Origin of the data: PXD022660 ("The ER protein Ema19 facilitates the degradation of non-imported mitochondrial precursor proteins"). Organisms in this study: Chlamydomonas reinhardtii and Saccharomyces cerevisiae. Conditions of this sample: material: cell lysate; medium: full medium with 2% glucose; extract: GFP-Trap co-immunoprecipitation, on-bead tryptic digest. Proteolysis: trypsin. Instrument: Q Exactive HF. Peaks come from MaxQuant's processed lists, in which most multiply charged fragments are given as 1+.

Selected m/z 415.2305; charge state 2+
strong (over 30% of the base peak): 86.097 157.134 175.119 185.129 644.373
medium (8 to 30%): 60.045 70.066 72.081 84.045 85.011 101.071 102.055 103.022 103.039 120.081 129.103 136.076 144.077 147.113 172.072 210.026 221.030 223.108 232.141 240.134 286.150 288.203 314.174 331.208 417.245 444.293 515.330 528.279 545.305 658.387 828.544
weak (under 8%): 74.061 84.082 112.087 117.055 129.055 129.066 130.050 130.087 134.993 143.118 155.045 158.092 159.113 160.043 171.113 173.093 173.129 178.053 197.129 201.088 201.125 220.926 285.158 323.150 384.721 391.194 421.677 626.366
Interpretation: NGLQELR (secure)
Elemental formula: C34H60N12O12; Precursor error: +1.3 ppm; Intensity explained: 34%; Protein's organism: Saccharomyces cerevisiae; Measured neutral mass: 828.446 Da; Stretches of unproven order: N1-G2
Fragment matches:
- 86.097: Imm-L/I
- 175.119: y1
- 172.072: b2
- 545.305: y4
- 288.203: y2
- 102.055: Imm-E
- 84.045: Imm-E-H2O
- 144.077: a2
- 658.387: y5
- 417.245: y3
- 101.071: Imm-Q
- 528.279: y4-NH3
- 158.092: y1-NH3
- 155.045: b2-NH3
- 285.158: b3
- 112.087: Imm-R-NH3